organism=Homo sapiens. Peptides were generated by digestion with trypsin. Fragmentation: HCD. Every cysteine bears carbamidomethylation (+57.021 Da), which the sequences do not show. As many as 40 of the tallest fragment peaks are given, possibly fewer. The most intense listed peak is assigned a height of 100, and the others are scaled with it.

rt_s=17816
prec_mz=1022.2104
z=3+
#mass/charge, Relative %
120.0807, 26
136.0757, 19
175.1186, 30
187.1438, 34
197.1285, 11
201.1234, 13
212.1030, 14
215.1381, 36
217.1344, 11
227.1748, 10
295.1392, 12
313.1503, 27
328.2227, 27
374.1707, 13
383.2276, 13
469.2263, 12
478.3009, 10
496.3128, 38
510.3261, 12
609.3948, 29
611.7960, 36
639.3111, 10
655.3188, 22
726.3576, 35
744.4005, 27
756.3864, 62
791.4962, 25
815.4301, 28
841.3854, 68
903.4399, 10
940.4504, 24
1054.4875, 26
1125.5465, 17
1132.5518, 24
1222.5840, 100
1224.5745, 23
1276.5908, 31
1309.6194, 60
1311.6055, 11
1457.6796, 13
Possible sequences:
1) TILLSVISLLNEPNTFSPANVDASVM(ox)FR (70%)
2) TILLSVISLLNEPNTFSPANVDASVMYR (15%)
Precursor neutral mass: 3063.609 Da
Interpreted peaks, taking the likeliest candidate:
imm. F 120.0807
y1 175.1186
a2 187.1438
b2-H2O 197.1285
internal-LS 201.1234
internal-PN 212.1030
b2 215.1381
internal-IL 227.1748
internal-PNT-H2O 295.1392
internal-PNT 313.1503
b3 328.2227
y3 469.2263
b5-H2O 510.3261
b6-H2O 609.3948
y11++ 611.7960
y5 655.3188
y6 726.3576
y7 841.3854
y8 940.4504
y9 1054.4875
y10 1125.5465
y11 1222.5840
y12 1309.6194